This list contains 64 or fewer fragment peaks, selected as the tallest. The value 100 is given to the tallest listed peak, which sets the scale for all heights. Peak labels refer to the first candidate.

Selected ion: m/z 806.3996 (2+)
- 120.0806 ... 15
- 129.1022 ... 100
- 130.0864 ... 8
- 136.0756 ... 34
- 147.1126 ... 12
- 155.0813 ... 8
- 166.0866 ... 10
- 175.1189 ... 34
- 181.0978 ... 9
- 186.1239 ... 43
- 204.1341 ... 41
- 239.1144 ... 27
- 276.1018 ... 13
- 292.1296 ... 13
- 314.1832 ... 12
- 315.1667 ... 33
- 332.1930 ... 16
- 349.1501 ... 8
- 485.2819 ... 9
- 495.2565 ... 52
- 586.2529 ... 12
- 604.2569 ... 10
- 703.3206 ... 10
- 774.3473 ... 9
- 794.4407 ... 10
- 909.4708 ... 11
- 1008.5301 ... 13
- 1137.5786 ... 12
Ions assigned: y1+ +K at 147.1126; y2+ +G at 204.1341; y3+ +Q at 332.1930; y4+ +Y at 495.2565; y7+ +LSV at 794.4407; y8+ +D at 909.4708; y9+ +V at 1008.5301; y10+ +E at 1137.5786; b6+ at 604.2569; b7+ +V at 703.3206; y1-H2O+ at 129.1022; y1-NH3+ at 130.0864; y2-H2O+ at 186.1239; y3-H2O+ at 314.1832; y3-NH3+ at 315.1667; int(YQ) at 292.1296; int(YQG) at 349.1501; imm. Y at 136.0756
Match: DSSGKEVDLSVYQGK
Chance of being right: 99%
Other possibilities: none
Modifications: none
Chemical formula: C68H110N18O27
Calculated mass: 1610.7788 Da
Precursor mass error: +3.6 ppm
Backbone bonds with an ion: 8 of 14
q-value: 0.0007
Order not shown by the fragments: D1-K5, L9-V11

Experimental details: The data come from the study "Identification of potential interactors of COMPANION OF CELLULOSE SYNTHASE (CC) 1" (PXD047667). Origin (species): Arabidopsis thaliana. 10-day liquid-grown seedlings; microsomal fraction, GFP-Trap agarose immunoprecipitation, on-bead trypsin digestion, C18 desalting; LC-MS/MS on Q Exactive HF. The sample: material: seedlings; time: 10 days growth; medium: liquid half-strength Murashige and Skoog with 1% sucrose; extract: microsomal fraction, anti-GFP immunoprecipitation. Digestion protease: trypsin. Instrument used: Q Exactive HF. Fragmentation used: HCD.